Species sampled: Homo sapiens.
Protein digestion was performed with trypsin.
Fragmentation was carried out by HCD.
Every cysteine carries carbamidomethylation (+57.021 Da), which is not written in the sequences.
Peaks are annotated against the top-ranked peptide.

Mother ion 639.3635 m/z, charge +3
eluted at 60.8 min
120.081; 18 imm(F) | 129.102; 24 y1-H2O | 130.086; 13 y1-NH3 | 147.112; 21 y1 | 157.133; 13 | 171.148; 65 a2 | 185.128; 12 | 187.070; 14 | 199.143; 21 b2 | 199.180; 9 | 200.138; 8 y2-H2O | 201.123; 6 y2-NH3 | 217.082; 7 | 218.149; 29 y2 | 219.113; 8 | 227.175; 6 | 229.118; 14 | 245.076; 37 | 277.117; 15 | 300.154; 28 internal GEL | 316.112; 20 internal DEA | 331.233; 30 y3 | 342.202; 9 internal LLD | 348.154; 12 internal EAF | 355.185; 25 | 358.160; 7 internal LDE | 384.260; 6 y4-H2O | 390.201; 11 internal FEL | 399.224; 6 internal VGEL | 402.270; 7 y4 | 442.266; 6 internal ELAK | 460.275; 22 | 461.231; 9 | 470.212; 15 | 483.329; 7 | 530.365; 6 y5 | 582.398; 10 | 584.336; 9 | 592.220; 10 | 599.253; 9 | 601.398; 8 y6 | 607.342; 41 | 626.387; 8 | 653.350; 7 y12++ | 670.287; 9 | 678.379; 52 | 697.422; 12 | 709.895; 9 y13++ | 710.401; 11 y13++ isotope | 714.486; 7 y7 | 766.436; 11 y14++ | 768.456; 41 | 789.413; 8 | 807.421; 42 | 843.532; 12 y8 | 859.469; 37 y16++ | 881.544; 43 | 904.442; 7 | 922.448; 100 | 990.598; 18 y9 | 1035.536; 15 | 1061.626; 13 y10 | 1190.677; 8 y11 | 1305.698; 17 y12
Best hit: VVGELLDEAFELAKALAK
Confidence in the match: 99%
Lower-ranked matches: none close
Modified residues: none
Elemental formula: C88H146N20O27
Calculated mass: 1915.0666 Da
Neutral mass: 1915.069 Da
Order not fixed by the main ion series: G3-E4